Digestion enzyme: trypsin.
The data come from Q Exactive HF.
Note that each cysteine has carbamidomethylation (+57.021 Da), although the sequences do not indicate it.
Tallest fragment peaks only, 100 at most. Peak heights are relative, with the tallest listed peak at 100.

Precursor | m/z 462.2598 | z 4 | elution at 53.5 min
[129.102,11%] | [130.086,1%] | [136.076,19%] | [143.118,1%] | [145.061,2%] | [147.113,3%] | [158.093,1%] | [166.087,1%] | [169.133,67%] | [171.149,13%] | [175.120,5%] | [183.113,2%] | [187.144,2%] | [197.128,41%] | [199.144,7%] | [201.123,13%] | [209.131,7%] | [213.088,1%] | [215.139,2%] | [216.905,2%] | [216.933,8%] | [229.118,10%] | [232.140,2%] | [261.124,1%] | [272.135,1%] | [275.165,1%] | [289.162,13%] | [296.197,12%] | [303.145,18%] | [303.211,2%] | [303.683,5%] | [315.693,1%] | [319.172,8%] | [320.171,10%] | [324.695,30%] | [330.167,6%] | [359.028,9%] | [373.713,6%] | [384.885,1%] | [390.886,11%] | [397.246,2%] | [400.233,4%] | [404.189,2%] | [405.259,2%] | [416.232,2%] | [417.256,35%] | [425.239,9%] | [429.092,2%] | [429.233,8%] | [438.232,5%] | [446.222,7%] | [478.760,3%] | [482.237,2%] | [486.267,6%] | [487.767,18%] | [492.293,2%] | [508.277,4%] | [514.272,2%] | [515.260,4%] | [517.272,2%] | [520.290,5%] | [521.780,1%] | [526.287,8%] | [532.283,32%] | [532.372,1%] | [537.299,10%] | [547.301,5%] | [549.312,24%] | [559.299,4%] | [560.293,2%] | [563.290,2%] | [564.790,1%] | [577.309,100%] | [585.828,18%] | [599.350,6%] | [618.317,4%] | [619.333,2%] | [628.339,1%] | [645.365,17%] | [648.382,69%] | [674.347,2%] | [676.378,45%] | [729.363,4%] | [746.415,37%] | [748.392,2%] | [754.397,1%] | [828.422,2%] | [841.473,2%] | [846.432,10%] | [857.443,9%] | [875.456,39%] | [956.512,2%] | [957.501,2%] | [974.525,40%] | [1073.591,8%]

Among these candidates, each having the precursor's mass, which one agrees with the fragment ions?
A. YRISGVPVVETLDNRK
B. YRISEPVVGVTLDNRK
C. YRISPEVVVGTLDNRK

The answer is YRISGVPVVETLDNRK, option A.

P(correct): 99%
Peak assignments:
129.102,y1-H2O
130.086,y1-NH3
136.076,imm. Y
145.061,int. SG
147.113,y1
169.133,int. VP-CO
171.149,int. VV-CO
183.113,int. IS-H2O
187.144,int. TL-CO
197.128,int. VP
199.144,int. VV
201.123,int. IS
209.131,y3²⁺
215.139,int. TL
229.118,int. VE
289.162,b5²⁺
296.197,int. VPV
303.145,b2-NH3
303.211,y2
320.171,b2
330.167,int. VET
373.713,y6²⁺
390.886,y10³⁺
400.233,y3-NH3
405.259,a3
416.232,b3-NH3
417.256,y3
425.239,int. PVVE
429.233,y7-H2O²⁺
438.232,y7²⁺
478.760,y8-H2O²⁺
487.767,y8²⁺
492.293,a4
514.272,y4-H2O
515.260,y4-NH3
520.290,b4
526.287,int. PVVET
532.283,y4
537.299,y9²⁺
549.312,a5
559.299,b5-H2O
577.309,b5
585.828,y10²⁺
628.339,y5-NH3
645.365,y5
648.382,a6
676.378,b6
746.415,y6
857.443,y7-H2O
875.456,y7
956.512,y8-H2O
957.501,y8-NH3
974.525,y8
1073.591,y9